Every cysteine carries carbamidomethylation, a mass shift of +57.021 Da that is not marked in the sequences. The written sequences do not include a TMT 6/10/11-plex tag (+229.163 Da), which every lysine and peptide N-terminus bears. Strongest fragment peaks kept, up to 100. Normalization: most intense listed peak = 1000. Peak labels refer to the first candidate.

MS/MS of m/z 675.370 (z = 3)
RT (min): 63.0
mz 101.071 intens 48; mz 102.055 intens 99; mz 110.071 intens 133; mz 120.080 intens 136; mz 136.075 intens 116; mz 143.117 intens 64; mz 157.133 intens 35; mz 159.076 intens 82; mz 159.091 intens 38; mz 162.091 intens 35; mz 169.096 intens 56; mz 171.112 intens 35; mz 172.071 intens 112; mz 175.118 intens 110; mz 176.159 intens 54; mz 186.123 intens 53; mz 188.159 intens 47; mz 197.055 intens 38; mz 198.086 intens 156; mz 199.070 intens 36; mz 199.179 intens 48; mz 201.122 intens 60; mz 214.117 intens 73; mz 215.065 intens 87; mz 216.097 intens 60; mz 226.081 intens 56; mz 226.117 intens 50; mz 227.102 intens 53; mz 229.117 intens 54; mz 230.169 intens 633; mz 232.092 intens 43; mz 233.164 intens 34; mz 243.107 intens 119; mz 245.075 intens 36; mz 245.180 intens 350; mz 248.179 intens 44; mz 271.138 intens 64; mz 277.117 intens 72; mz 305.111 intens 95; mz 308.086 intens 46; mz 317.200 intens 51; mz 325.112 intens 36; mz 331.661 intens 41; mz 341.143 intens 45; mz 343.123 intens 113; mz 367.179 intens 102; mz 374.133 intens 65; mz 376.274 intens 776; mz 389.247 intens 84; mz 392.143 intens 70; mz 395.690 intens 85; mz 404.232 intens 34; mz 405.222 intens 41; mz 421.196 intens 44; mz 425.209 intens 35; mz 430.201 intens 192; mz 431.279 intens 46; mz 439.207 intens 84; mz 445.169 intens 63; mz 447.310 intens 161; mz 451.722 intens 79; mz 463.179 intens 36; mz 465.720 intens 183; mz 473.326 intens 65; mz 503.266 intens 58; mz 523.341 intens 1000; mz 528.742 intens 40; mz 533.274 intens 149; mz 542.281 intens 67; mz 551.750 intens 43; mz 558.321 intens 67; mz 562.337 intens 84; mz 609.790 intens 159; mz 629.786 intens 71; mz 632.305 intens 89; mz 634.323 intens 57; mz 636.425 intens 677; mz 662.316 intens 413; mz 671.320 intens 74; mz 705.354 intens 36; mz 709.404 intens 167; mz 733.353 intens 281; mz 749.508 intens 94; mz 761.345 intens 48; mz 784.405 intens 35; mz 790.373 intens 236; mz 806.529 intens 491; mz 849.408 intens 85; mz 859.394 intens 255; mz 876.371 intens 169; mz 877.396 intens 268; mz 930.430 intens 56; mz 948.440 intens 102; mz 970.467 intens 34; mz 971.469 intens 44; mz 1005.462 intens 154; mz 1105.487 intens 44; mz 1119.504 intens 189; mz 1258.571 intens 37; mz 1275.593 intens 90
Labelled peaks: y1 376.27, y2 523.34, y3 636.43, y4 749.51, y5 806.53, b1 317.20, b2 404.23, b3 533.27, b4 662.32, b5 733.35, b6 790.37, b7 877.40, b8 948.44, b9 1005.46, b10 1119.50, b12 1275.59, b7-H2O 859.39, b8-H2O 930.43, b12-NH3 1258.57, a4 634.32, a5 705.35, a7 849.41, int(GI-CO) 143.12, int(SA) 159.08, int(GI) 171.11, int(GN) 172.07, int(NV-CO) 186.12, int(AGS-H2O) 198.09, int(NV) 214.12, int(AGS) 216.10, int(AGN) 243.11, int(GNV) 271.14, imm(E) 102.06, imm(F) 120.08, whole tag 230.17
Peptide matches:
- SSEEAGSAGNVGIIFK	0.99
Modified residues: only the fixed ones | Theoretical neutral mass: 2023.0992 Da | Explained intensity: 60% | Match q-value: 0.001 | Specificity: one end was not made by the enzyme | Stretches of unproven order: none

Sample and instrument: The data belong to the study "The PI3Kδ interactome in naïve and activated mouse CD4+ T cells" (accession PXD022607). Derived from Mus musculus. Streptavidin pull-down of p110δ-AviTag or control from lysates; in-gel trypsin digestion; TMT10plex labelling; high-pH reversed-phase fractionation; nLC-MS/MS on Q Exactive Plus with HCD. The sample: material: CD4+ T cell blasts; extract: streptavidin affinity purification; mixed: p110δ-AviTag vs control pull-down, unstimulated vs TCR-stimulated. The proteins were cleaved with trypsin. Fragment spectra were generated by HCD and measured on Q Exactive Plus.